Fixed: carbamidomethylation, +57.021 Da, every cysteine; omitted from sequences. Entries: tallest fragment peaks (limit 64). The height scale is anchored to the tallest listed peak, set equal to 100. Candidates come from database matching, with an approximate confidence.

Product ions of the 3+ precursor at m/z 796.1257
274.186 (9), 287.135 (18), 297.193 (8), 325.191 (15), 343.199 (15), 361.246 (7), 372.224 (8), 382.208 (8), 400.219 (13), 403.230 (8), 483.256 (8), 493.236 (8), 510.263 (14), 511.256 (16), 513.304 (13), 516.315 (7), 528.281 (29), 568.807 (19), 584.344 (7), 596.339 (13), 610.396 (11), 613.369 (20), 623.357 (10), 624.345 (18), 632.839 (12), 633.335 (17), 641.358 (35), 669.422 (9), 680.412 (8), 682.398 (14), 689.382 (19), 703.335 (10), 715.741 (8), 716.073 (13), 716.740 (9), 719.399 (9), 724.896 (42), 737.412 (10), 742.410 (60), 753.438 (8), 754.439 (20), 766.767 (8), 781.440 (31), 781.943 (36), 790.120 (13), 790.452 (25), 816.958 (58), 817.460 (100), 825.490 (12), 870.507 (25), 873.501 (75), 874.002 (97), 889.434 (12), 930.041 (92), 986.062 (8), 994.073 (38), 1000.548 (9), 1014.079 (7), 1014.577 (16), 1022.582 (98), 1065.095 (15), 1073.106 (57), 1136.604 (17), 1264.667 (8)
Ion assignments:
274.19 → y2
403.23 → y3
516.32 → y4
742.41 → y6
870.51 → y7
1136.60 → y9
568.81 → y9²⁺
1264.67 → y10
632.84 → y10²⁺
689.38 → y11²⁺
724.90 → y12²⁺
781.44 → y13²⁺
816.96 → y14²⁺
873.50 → y15²⁺
930.04 → y16²⁺
994.07 → y17²⁺
1022.58 → y18²⁺
1073.11 → y19²⁺
715.74 → y19³⁺
753.44 → y20³⁺
343.20 → b4
400.22 → b5
528.28 → b6
641.36 → b7
754.44 → b8
825.49 → b9
1014.08 → y18-NH3²⁺
325.19 → b4-H2O
382.21 → b5-H2O
510.26 → b6-H2O
511.26 → b6-NH3
623.36 → b7-H2O
372.22 → a5
613.37 → a7
790.12 → precursor-H2O³⁺
790.45 → precursor-NH3³⁺
287.14 → internal TGQ
633.34 → y10²⁺ M+1
716.07 → y19³⁺ M+1
781.94 → y13²⁺ M+1
817.46 → y14²⁺ M+1
874.00 → y15²⁺ M+1
1014.58 → y18-NH3²⁺ M+1
Candidate: AGLTGQLLAIAIQHEKPELEVR
ID confidence: 0.99
Mass error: +7.2 ppm | Backbone bonds with an ion: 17 of 21 | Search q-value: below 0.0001 | Observed mass: 2385.355 Da

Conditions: The sample was obtained from Adineta vaga. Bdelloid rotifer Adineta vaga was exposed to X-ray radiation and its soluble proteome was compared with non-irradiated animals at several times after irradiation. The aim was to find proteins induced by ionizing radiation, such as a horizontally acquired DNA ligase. Conditions of this sample: material: whole animal soluble protein extract. Proteins were subjected to digestion with trypsin. MS/MS acquired on timsTOF Pro.